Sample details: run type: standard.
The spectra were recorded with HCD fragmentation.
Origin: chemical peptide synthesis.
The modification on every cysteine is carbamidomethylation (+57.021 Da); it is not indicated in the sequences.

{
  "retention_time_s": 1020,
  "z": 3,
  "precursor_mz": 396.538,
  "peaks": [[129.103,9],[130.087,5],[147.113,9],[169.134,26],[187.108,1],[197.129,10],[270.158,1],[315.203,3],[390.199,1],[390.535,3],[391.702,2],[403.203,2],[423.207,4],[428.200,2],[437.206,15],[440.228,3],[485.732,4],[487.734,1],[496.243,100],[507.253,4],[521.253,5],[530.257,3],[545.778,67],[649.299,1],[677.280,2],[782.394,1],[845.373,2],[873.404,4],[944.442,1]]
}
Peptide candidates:
  PVWRSSCPAK, 0.99
Monoisotopic mass: 1186.5917 Da | Matched intensity: 91% | Cleavages seen: 7 of 9 | Neutral mass: 1186.592 Da | Order not shown by the fragments: S5-C7
Fragment matches: 129.103 (y1-H2O); 130.087 (y1-NH3); 147.113 (y1); 169.134 (a2); 197.129 (b2); 270.158 (b4²⁺); 315.203 (y3); 390.535 (p-H2O³⁺); 403.203 (y7²⁺); 428.200 (b7-H2O²⁺); 437.206 (b7²⁺); 485.732 (b8²⁺); 487.734 (y8-NH3²⁺); 496.243 (y8²⁺); 521.253 (b9²⁺); 545.778 (y9²⁺); 649.299 (y6); 873.404 (b7)